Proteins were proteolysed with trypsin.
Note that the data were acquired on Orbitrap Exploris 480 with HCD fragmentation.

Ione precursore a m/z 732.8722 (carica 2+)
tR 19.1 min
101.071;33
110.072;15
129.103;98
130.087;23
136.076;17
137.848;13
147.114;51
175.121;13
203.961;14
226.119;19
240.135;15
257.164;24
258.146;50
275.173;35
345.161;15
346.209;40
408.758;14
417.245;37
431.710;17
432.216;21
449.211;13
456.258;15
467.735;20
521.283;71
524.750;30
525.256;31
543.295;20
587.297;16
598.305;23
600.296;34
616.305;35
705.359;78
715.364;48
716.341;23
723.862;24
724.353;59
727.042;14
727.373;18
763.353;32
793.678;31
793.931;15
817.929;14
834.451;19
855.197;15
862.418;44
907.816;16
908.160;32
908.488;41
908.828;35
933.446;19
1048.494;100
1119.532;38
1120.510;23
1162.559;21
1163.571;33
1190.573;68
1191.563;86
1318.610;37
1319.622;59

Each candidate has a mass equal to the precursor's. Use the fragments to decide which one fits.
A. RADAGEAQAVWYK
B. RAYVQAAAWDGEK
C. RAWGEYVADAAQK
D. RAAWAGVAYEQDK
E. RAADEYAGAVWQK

C, i.e. RAWGEYVADAAQK. For the b and y ions, the match counts are 2 for A, 2 for B, 14 for C, 2 for D and 4 for E.

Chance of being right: 0.99
Ion assignments:
  101.071 immonium Q
  129.103 y1-H2O
  130.087 y1-NH3
  136.076 immonium Y
  147.114 y1
  257.164 y2-H2O
  258.146 y2-NH3
  275.173 y2
  346.209 y3
  417.245 y4
  431.710 b7^2
  524.750 b9^2
  525.256 b9^2+i
  600.296 b5
  723.862 p-H2O^2
  724.353 p-NH3^2
  763.353 b6
  862.418 b7
  933.446 b8
  1048.494 b9
  1119.532 b10
  1190.573 b11
  1318.610 b12
  1319.622 b12+i